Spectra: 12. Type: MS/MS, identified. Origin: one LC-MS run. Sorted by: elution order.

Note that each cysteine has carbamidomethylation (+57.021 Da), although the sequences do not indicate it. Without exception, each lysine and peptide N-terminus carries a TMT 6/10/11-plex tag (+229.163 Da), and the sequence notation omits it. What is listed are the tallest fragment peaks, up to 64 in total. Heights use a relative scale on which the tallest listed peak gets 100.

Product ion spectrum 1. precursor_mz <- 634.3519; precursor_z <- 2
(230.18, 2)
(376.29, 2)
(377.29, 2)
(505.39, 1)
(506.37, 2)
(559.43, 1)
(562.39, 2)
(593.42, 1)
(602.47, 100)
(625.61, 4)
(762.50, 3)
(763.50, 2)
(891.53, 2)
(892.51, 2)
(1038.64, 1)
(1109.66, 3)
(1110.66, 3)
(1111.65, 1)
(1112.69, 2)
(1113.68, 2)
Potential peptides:
#1 M(ox)ESLGEK	good, 90%
Fragment annotation: y1+ (376.29), y2+ (505.39), y3+ (562.39), parent-H2O++ (625.61), y5+ (762.50), b5+ (763.50), y6+ (891.53), b6+ (892.51)

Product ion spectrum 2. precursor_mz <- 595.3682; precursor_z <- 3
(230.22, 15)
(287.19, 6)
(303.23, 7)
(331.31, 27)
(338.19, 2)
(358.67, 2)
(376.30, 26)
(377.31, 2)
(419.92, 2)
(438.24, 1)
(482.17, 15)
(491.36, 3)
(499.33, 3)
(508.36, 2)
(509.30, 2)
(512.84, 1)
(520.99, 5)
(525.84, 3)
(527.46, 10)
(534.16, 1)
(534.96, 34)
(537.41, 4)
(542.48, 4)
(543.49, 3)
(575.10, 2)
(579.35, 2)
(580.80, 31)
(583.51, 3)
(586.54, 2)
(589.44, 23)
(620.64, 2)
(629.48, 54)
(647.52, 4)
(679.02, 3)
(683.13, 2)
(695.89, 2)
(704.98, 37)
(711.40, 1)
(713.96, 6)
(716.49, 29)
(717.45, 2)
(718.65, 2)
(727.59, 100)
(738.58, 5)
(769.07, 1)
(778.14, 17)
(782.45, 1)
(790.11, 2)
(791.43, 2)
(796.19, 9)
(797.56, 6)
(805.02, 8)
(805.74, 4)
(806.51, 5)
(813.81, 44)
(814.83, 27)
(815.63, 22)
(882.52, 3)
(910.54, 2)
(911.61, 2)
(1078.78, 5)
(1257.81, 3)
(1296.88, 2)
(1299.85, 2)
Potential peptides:
#1 TPVPSKPQDK	firm, 99%
Fragment annotation: a1+ (303.23), b1+ (331.31), y1+ (376.30), y1+ iso1 (377.31), y2+ (491.36), a3+ (499.33), b3+ (527.46), b6++ (534.96), y5++ (537.41), y6++ (580.80), b7++ (583.51), parent-H2O+++ (589.44), y7++ (629.48), b8++ (647.52), y8++ (679.02), b9++ (704.98), y4+ (716.49), y4+ iso1 (717.45), y9-H2O++ (718.65), y9++ (727.59), y7+ (1257.81)

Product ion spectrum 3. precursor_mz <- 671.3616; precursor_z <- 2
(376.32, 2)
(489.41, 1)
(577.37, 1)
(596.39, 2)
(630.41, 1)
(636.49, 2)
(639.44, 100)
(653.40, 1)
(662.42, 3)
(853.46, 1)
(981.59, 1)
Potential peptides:
#1 MSEM(ox)ELK	good, 90%
Fragment annotation: y1+ (376.32), y2+ (489.41), b3+ (577.37), parent-H2O++ (662.42), b5+ (853.46)

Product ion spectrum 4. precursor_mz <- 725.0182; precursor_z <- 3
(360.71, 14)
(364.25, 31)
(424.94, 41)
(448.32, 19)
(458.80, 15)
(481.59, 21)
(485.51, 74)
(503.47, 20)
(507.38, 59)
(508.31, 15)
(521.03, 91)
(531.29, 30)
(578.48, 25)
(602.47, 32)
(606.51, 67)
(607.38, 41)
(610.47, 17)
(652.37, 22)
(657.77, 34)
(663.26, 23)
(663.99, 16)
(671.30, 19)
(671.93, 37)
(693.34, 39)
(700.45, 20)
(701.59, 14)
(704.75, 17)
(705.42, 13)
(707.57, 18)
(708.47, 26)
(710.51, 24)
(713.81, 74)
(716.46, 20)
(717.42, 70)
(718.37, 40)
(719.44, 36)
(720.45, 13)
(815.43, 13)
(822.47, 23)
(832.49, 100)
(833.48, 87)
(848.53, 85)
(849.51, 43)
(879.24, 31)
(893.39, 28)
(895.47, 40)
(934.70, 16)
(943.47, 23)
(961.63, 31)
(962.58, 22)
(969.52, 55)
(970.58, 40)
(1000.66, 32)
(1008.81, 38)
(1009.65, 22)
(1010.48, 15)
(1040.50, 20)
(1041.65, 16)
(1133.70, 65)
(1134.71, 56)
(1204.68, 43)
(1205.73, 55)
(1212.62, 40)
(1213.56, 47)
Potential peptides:
#1 YNVNQLGDAHDWNQNR	firm, 99%
Fragment annotation: y12+++ or y7++ (485.51), b2+ (507.38), b2+ iso1 (508.31), y8++ (521.03), y4+ (531.29), a3+ or y9++ (578.48), b3+ (606.51), b10++ (671.30), y5-NH3+ (700.45), y5+ (717.42), y5+ iso1 (718.37), y6-NH3+ (815.43), y6+ (832.49), b5+ (848.53), b5+ iso1 (849.51), b13++ (879.24), b6+ (961.63), b6+ iso1 (962.58), y7+ (969.52), y7+ iso1 (970.58), y8+ (1040.50), y8+ iso1 (1041.65), b8+ (1133.70), b8+ iso1 (1134.71), b9+ (1204.68), y10+ (1212.62)

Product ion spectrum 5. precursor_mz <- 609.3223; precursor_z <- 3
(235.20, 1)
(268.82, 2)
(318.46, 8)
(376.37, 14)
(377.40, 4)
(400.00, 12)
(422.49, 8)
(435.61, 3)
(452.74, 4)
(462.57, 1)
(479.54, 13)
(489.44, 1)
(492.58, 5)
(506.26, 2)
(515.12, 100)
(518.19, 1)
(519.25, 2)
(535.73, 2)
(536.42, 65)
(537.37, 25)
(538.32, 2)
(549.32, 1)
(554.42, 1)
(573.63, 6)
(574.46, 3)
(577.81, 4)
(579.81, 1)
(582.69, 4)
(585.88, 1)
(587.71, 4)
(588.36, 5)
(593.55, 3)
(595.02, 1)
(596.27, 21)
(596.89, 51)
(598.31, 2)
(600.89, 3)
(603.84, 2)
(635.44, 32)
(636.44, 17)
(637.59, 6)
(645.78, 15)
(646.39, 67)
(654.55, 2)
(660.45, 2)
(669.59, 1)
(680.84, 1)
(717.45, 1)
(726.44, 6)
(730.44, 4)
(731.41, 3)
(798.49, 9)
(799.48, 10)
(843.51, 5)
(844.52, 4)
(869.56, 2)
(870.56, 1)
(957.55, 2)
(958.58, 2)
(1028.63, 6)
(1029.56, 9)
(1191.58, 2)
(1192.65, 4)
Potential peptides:
#1 EANDALNAYVCK	firm, 99%
Fragment annotation: y2++ (268.82), y3++ (318.46), y1+ (376.37), y1+ iso1 (377.40), y4++ (400.00), b6++ (422.49), b7++ (479.54), y6++ (492.58), b8++ (515.12), y2+ (536.42), y2+ iso1 (537.37), b9++ (596.27), y3+ (635.44), y3+ iso1 (636.44), b10++ (645.78), b5+ (730.44), y4+ (798.49), b6+ (843.51), b7+ (957.55), b8+ (1028.63), b9+ (1191.58)

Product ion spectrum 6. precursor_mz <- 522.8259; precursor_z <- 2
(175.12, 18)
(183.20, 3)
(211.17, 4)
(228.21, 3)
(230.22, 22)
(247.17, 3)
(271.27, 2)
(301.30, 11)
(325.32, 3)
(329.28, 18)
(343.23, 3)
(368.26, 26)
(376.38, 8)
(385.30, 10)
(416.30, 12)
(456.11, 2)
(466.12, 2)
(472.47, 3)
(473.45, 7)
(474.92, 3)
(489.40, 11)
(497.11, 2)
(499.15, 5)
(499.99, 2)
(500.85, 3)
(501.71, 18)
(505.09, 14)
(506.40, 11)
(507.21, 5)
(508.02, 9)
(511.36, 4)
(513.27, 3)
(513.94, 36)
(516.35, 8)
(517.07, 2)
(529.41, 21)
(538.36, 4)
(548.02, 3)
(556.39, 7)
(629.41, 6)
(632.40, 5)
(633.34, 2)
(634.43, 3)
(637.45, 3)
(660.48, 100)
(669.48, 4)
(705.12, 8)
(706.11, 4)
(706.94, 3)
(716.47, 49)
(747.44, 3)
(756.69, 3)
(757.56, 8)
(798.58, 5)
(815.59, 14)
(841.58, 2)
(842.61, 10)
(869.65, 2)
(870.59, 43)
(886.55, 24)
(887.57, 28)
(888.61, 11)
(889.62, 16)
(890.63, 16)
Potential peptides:
#1 VSLMPLR	firm, 99%
Fragment annotation: y1+ (175.12), y2-NH3+ (271.27), a1+ (301.30), b1+ (329.28), y3-NH3+ (368.26), y3+ (385.30), b2+ (416.30), b3-H2O+ (511.36), parent-H2O++ (513.94), y4+ (516.35), b3+ (529.41), y5+ (629.41), a4+ (632.40), b4+ (660.48), y6+ (716.47), b5+ (757.56), a6+ (842.61), b6+ (870.59)

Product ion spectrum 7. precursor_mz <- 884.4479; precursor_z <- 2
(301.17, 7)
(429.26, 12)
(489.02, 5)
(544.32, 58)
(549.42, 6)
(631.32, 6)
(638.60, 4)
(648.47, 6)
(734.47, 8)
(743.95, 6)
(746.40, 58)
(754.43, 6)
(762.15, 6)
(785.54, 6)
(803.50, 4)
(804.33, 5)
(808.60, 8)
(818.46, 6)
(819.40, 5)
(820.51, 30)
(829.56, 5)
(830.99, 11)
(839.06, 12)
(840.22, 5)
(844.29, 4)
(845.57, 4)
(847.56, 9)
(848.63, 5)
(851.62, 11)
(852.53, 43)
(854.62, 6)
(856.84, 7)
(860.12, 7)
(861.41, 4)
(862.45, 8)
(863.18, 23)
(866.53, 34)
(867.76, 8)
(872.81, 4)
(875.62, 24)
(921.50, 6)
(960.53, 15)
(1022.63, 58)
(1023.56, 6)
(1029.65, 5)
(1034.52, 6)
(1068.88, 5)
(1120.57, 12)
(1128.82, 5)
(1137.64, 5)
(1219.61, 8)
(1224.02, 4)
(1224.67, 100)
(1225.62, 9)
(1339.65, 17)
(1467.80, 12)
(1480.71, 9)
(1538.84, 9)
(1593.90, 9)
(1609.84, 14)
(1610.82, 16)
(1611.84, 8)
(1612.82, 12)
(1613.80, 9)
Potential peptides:
#1 AQDSDTLCVGGFIR	firm, 99%
Fragment annotation: b1+ (301.17), b2+ (429.26), b3+ (544.32), y5+ (549.42), y6+ (648.47), y13++ (734.47), b5+ (746.40), y7+ (808.60), b6-H2O+ (829.56), b6+ (847.56), b6+ iso1 (848.63), parent-H2O++ (875.62), y8+ (921.50), b7+ (960.53), y9+ (1022.63), y9+ iso1 (1023.56), b8+ (1120.57), y10+ (1137.64), b9+ (1219.61), y11+ (1224.67), y11+ iso1 (1225.62), y12+ (1339.65), y13+ (1467.80), b12+ (1480.71), b13+ (1593.90)

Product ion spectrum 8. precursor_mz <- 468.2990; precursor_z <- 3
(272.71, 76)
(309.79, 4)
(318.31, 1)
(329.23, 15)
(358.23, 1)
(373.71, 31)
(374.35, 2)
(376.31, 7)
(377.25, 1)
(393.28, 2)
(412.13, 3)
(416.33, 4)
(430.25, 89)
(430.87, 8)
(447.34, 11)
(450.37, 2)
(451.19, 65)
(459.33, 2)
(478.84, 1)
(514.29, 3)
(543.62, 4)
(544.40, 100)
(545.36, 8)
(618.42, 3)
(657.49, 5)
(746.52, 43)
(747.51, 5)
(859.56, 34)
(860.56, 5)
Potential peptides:
#1 QLFQLPAK	firm, 99%
Fragment annotation: y3++ (272.71), b3++ (309.79), y4++ (329.23), b4++ (373.71), y1+ (376.31), y1+ iso1 (377.25), b5++ (430.25), y2+ (447.34), y3+ (544.40), y3+ iso1 (545.36), b3+ (618.42), y4+ (657.49), b4+ (746.52), b4+ iso1 (747.51), b5+ (859.56), b5+ iso1 (860.56)

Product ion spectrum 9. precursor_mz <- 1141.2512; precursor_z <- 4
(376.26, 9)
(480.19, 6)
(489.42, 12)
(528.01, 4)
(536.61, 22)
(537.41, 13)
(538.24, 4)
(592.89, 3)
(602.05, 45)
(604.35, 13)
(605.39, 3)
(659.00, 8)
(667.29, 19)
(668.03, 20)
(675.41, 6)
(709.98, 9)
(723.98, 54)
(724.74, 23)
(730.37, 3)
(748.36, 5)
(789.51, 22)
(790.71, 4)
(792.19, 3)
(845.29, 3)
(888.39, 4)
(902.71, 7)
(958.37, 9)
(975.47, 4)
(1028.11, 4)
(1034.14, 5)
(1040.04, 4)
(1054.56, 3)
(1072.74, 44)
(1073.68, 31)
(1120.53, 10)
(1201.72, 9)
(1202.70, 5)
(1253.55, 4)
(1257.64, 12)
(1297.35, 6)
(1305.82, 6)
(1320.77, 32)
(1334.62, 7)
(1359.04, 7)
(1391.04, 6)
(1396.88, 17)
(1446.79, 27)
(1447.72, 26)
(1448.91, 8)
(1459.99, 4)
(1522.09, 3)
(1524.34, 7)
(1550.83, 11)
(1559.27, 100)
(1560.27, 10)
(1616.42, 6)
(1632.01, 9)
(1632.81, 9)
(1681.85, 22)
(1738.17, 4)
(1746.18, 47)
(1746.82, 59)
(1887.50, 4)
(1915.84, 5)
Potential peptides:
#1 HFSEDNNEMIPMECDSFCSDQNESEVEPSVNADLK	firm, 99%
Fragment annotation: y1+ (376.26), y2+ (489.42), b8++ (602.05), y3+ (604.35), y3+ iso1 (605.39), b9++ (667.29), y4+ (675.41), b10++ (723.98), b4+ (730.37), y5+ (789.51), b5+ (845.29), b13++ (902.71), y7+ (975.47), b15++ (1040.04), y8-H2O+ (1054.56), y8+ (1072.74), y8+ iso1 (1073.68), y9+ (1201.72), b10+ (1446.79), b10+ iso1 (1447.72), b25++ (1632.01), b27++ (1746.18), b30++ (1887.50)

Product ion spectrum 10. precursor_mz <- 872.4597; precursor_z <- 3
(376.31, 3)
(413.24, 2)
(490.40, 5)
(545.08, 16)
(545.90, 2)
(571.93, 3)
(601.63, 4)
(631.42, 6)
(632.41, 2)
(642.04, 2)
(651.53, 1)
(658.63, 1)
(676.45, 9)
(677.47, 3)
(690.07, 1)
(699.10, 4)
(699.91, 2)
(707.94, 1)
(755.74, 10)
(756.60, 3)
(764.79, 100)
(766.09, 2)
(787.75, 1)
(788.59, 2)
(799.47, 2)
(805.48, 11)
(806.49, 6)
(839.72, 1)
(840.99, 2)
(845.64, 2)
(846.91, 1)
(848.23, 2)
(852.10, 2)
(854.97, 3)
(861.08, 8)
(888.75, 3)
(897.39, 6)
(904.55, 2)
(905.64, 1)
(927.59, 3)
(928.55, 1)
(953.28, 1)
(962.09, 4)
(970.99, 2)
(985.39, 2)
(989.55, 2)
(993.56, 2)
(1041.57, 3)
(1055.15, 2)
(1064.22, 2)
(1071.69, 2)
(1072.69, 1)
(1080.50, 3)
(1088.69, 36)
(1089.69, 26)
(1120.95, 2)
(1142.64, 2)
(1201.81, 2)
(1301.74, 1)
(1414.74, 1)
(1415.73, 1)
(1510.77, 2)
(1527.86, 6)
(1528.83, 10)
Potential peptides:
#1 GWGTPAQNTGTNLPSVEWNK	firm, 99%
Fragment annotation: y1+ (376.31), y2+ (490.40), y7++ (545.08), b9++ (571.93), y8++ (601.63), b4+ (631.42), b4+ iso1 (632.41), y3+ (676.45), y3+ iso1 (677.47), b12-H2O++ (699.10), b13-H2O++ (755.74), b13++ (764.79), y4+ (805.48), y4+ iso1 (806.49), b7+ (927.59), b7+ iso1 (928.55), b8+ (1041.57), y7-NH3+ (1071.69), y7-NH3+ iso1 (1072.69), y7+ (1088.69), y7+ iso1 (1089.69), b9+ (1142.64), b12+ (1414.74), b12+ iso1 (1415.73), b13+ (1527.86)

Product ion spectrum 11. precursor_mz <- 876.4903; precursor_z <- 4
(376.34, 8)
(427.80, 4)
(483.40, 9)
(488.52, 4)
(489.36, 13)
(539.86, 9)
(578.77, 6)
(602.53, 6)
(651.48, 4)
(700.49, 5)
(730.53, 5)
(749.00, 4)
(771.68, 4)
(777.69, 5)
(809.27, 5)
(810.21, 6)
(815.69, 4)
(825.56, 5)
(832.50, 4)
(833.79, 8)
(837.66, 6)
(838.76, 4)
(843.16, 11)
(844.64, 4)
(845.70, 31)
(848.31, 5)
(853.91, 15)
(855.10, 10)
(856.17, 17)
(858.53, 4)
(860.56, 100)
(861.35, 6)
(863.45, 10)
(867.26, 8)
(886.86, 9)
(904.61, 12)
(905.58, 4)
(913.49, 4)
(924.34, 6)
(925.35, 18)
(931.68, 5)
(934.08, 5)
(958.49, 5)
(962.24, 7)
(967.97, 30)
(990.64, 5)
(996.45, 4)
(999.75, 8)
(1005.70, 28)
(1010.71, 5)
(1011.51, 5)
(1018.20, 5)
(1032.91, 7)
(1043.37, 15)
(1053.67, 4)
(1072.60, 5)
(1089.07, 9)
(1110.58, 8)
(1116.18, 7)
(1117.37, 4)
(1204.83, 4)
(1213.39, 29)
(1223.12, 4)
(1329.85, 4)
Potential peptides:
#1 EEIVHQLPSNKPEELENNVDQILK	firm, 99%
Fragment annotation: y1+ (376.34), b6++ (483.40), y2+ (489.36), b7++ (539.86), y3+ (602.53), b4+ (700.49), y4+ (730.53), y5+ (845.70), b18+++ (853.91), b19+++ (886.86), b20+++ (925.35), b21+++ (967.97), b22+++ (1005.70), y17++ (1213.39), b19++ (1329.85)

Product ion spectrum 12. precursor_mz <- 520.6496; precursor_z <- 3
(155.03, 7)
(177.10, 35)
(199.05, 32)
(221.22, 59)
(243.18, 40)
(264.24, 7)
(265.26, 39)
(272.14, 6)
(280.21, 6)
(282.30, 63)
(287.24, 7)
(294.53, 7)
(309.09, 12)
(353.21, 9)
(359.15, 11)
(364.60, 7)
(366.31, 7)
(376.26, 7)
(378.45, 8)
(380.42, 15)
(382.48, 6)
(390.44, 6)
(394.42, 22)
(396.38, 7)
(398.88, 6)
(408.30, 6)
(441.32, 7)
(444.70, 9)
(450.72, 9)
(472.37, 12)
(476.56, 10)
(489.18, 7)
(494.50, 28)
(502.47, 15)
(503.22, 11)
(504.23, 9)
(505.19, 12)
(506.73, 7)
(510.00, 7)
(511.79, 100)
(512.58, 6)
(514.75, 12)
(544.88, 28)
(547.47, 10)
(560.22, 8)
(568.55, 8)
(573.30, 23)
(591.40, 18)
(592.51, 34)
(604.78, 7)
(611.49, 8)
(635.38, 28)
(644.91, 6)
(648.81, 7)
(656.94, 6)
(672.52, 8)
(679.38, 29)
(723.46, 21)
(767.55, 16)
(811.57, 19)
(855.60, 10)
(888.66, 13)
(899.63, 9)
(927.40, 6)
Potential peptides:
#1 FVEGLIVTLSPR	good, 90%
Fragment annotation: y2+ (272.14), y5++ (287.24), y3+ (359.15), b6++ (444.70), y4+ (472.37), b2+ (476.56), b7++ (494.50), parent-H2O+++ (514.75), b8++ (544.88), y5+ (573.30), y11++ (592.51), b10++ (644.91), y6+ (672.52), b6+ (888.66)

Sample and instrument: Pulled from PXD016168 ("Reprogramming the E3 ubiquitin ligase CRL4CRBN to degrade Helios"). The sample comes from Homo sapiens. Sample details: run type: fraction series; strain: Jurkat; material: cells; health: T-cell acute lymphoblastic leukemia cell line; time: 4 hours; tmt channels: vehicle (DMSO) x3, ALV1 1 µM, ALV2 1 µM; fraction: 14. Protein cleavage by trypsin. MS instrument: Orbitrap Fusion Lumos | fragmentation: CID. Fragments were measured at unit resolution, so match them within 0.5 m/z.